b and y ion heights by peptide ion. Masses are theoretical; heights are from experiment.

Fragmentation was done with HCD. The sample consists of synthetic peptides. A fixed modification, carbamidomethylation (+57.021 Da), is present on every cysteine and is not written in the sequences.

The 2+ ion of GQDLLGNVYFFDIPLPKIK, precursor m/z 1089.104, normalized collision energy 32
- 695.481 (1000) = y6
- 485.345 (950) = y4
- 301.114 (830) = b3
- 414.198 (400) = b4
- 808.565 (380) = y7
- 1380.793 (380) = y11
- 1217.729 (230) = y10
- 1070.661 (190) = y9
- 1650.925 (180) = y14
- 186.087 (160) = b2
- 797.415 (150) = b8
- 527.282 (140) = b5
- 923.592 (140) = y8
- 260.197 (100) = y2
- 1479.861 (80) = y12
- 584.304 (50) = b6
- 598.429 (50) = y5
- 1593.904 (50) = y13
- 388.292 (40) = y3
- 698.347 (40) = b7
- 1764.009 (40) = y15
- 147.113 (30) = y1
- 825.966 (30) = y14(2+)
- 882.508 (30) = y15(2+)
- 960.479 (30) = b9
- 996.564 (20) = y17(2+)
- 1107.547 (20) = b10
- 939.050 (10) = y16(2+)
- 1369.642 (10) = b12

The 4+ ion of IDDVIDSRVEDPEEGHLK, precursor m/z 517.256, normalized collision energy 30
- 812.402 (1000) = y14(2+)
- 755.860 (780) = y13(2+)
- 405.211 (420) = y7(2+)
- 698.347 (390) = y12(2+)
- 809.415 (260) = y7
- 583.320 (200) = y5
- 229.118 (190) = b2
- 344.145 (180) = b3
- 861.936 (150) = y15(2+)
- 454.277 (110) = y4
- 443.214 (90) = b4
- 712.362 (80) = y6
- 914.458 (60) = b8
- 147.113 (50) = y1
- 465.900 (50) = y12(3+)
- 541.937 (50) = y14(3+)
- 260.197 (40) = y2
- 924.442 (40) = y8
- 574.960 (30) = y15(3+)
- 397.256 (20) = y3
- 629.302 (20) = b11(2+)
- 671.325 (20) = b6
- 462.725 (10) = y8(2+)
- 556.298 (10) = b5
- 919.450 (10) = y16(2+)

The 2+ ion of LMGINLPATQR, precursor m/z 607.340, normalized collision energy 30
- 572.315 (1000) = y5
- 799.442 (690) = y7
- 969.548 (640) = y9
- 302.153 (310) = b3
- 245.132 (180) = b2
- 685.399 (160) = y6
- 529.280 (80) = b5
- 912.526 (80) = y8
- 642.364 (40) = b6
- 1100.588 (40) = y10
- 175.119 (30) = y1
- 415.237 (30) = b4
- 286.661 (20) = y5(2+)
- 404.225 (20) = y3
- 475.262 (20) = y4
- 550.798 (20) = y10(2+)

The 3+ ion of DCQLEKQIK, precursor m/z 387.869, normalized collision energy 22
- 443.771 (1000) = y7(2+)
- 523.787 (873) = y8(2+)
- 379.742 (732) = y6(2+)
- 258.679 (282) = y4(2+)
- 323.200 (268) = y5(2+)
- 388.255 (268) = y3
- 276.065 (253) = b2
- 147.113 (239) = y1
- 516.350 (155) = y4
- 260.197 (127) = y2
- 404.123 (113) = b3
- 645.393 (99) = y5
- 517.208 (70) = b4
- 646.250 (56) = b5
- 902.404 (56) = b7
- 758.477 (42) = y6
- 451.705 (28) = b7(2+)

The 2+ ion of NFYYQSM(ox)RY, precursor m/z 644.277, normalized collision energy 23
- 1026.435 (1000) = y7
- 863.372 (880) = y6
- 425.182 (770) = b3
- 262.119 (730) = b2
- 700.308 (470) = y5
- 572.250 (400) = y4
- 513.721 (210) = y7(2+)
- 587.255 (150) = y8(2+)
- 588.245 (80) = b4
- 338.182 (70) = y2
- 485.218 (70) = y3
- 553.740 (70) = b8(2+)
- 432.189 (60) = y6(2+)
- 716.304 (30) = b5
- 803.336 (10) = b6
- 1173.503 (10) = y8